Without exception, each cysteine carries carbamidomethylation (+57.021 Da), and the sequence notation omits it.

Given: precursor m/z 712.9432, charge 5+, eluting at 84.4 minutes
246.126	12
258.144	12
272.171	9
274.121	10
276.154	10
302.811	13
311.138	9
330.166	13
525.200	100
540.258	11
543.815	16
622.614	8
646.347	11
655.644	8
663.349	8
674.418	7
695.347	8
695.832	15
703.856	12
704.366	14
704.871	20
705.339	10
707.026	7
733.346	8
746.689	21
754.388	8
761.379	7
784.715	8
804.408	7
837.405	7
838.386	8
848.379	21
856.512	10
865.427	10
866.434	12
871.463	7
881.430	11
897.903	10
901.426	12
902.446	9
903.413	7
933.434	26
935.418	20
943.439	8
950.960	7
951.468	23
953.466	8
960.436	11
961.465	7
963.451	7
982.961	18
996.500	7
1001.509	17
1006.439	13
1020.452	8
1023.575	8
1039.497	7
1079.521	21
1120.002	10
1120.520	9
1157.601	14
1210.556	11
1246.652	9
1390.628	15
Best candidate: DVMQNHLLQMLCLVAM[+15.9949]EKPATTGSDDVRDEK
Reliability: almost certain, 99%
Not ruled out: none in contention
Mods: oxidation on M16
Theoretical neutral mass: 3559.6779 Da
Mass error: +0.5 ppm
Matched intensity: 35%
Bond coverage: 15 of 30
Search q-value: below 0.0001
From protein: Glucose-6-phosphate 1-dehydrogenase X (G6pdx, Q00612)
Precursor neutral mass: 3559.680 Da
Fragment matches:
y2: 276.154
y5: 646.347
y6: 761.379
y8: 963.451
y9: 1020.452
y13: 1390.628
y13^2: 695.832
y16^2: 897.903
y17^2: 933.434
y17^3: 622.614
y18^2: 982.961
y18^3: 655.644
y19^2: 1039.497
y20^3: 746.689
b7: 838.386
b8: 951.468
b9: 1079.521
b9^2: 540.258
b10: 1210.556
y2-H2O: 258.144
y17-CH4SO^2: 901.426
y18-CH4SO^2: 950.960
b12-H2O^2: 733.346

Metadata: Source organism: Mus musculus. Experimental condition: strain: C57BL/6; material: jejunum enterocytes. For digestion, trypsin was used. Fragmentation mode: HCD.